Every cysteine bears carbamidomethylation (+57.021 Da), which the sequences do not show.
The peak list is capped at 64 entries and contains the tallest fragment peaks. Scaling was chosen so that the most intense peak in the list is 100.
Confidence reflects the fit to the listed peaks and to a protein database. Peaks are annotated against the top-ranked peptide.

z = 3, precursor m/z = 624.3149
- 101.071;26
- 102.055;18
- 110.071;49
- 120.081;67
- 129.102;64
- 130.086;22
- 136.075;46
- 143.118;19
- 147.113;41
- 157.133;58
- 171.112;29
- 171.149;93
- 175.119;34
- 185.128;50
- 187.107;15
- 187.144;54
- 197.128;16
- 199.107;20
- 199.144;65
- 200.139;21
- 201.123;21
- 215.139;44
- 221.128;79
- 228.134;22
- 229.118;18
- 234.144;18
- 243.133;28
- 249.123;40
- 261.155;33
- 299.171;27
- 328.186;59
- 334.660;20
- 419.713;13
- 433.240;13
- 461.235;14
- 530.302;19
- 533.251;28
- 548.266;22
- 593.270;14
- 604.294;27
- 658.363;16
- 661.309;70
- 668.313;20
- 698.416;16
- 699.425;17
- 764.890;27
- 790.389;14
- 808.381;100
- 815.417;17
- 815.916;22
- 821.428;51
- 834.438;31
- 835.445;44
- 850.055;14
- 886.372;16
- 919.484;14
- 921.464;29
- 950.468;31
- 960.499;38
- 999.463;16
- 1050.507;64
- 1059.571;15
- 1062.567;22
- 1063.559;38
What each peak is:
| m/z | ion |
|---|---|
| 101.071 | Q immonium |
| 102.055 | E immonium |
| 110.071 | H immonium |
| 120.081 | F immonium |
| 129.102 | y1-H2O |
| 130.086 | y1-NH3 |
| 147.113 | y1 |
| 261.155 | y2 |
| 461.235 | y4 |
| 548.266 | y5 |
| 764.890 | y14++ |
| 790.389 | y7 |
| 815.417 | y15++ |
| 815.916 | y15++ isotope |
| 960.499 | y9 |
| 1059.571 | y10 |
Putative peptide: GSPTFGQHVAVELSAENK
Est. probability: 0.99
Calculated mass: 1869.9221 Da; Matched intensity: 23%; Bond coverage: 9 of 17; Stretches of unproven order: G1-P3, F5-H8, A10-V11, E12-L13, A15-E16

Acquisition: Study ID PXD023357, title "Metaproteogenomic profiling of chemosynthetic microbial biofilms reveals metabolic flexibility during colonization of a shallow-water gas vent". Protein digestion was performed with trypsin.